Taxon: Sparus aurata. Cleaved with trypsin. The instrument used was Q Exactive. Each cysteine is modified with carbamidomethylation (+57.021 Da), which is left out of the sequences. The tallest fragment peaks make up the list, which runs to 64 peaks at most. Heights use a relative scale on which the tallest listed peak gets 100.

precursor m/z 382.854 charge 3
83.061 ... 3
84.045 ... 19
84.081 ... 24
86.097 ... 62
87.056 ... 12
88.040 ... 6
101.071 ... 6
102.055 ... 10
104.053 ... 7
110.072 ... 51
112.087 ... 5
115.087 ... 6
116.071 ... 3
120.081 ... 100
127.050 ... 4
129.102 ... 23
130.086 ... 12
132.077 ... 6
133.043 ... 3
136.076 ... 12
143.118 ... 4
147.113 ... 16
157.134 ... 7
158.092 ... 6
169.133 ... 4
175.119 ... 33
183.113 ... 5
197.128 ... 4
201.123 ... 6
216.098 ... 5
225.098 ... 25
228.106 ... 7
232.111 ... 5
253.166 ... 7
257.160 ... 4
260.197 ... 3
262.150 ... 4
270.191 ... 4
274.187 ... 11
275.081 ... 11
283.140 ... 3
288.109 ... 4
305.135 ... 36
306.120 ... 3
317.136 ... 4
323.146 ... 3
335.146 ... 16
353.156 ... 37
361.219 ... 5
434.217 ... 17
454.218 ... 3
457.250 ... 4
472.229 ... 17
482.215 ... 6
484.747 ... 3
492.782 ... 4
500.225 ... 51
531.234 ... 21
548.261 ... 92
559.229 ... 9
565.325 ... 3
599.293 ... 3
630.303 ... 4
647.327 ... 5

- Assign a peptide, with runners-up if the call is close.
  - HSQFVNCVR, probability 0.99

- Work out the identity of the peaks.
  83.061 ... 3 [unknown]
84.045 ... 19 [Imm-Q-NH3]
84.081 ... 24 [unknown]
86.097 ... 62 [unknown]
87.056 ... 12 [Imm-N]
88.040 ... 6 [unknown]
101.071 ... 6 [Imm-Q]
102.055 ... 10 [unknown]
104.053 ... 7 [unknown]
110.072 ... 51 [Imm-H]
112.087 ... 5 [Imm-R-NH3]
115.087 ... 6 [unknown]
116.071 ... 3 [unknown]
120.081 ... 100 [Imm-F]
127.050 ... 4 [unknown]
129.102 ... 23 [unknown]
130.086 ... 12 [unknown]
132.077 ... 6 [unknown]
133.043 ... 3 [Imm-C(cam)]
136.076 ... 12 [unknown]
143.118 ... 4 [unknown]
147.113 ... 16 [unknown]
157.134 ... 7 [unknown]
158.092 ... 6 [y1-NH3]
169.133 ... 4 [unknown]
175.119 ... 33 [y1]
183.113 ... 5 [unknown]
197.128 ... 4 [unknown]
201.123 ... 6 [unknown]
216.098 ... 5 [int. SQ]
225.098 ... 25 [b2]
228.106 ... 7 [unknown]
232.111 ... 5 [unknown]
253.166 ... 7 [unknown]
257.160 ... 4 [y2-NH3]
260.197 ... 3 [unknown]
262.150 ... 4 [unknown]
270.191 ... 4 [unknown]
274.187 ... 11 [y2]
275.081 ... 11 [int. NC]
283.140 ... 3 [unknown]
288.109 ... 4 [unknown]
305.135 ... 36 [unknown]
306.120 ... 3 [unknown]
317.136 ... 4 [unknown]
323.146 ... 3 [unknown]
335.146 ... 16 [b3-H2O]
353.156 ... 37 [b3]
361.219 ... 5 [unknown]
434.217 ... 17 [y3]
454.218 ... 3 [unknown]
457.250 ... 4 [unknown]
472.229 ... 17 [a4]
482.215 ... 6 [b4-H2O]
484.747 ... 3 [unknown]
492.782 ... 4 [unknown]
500.225 ... 51 [b4]
531.234 ... 21 [y4-NH3]
548.261 ... 92 [y4]
559.229 ... 9 [unknown]
565.325 ... 3 [unknown]
599.293 ... 3 [b5]
630.303 ... 4 [y5-NH3]
647.327 ... 5 [y5]

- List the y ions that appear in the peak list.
  y1, y2, y3, y4 and y5.

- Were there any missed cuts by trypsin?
  None were missed.

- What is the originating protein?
  WD repeat domain 1 (WDR1, A0A671UFB5), residues 189 to 197.

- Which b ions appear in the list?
  b2, b3, b4 and b5.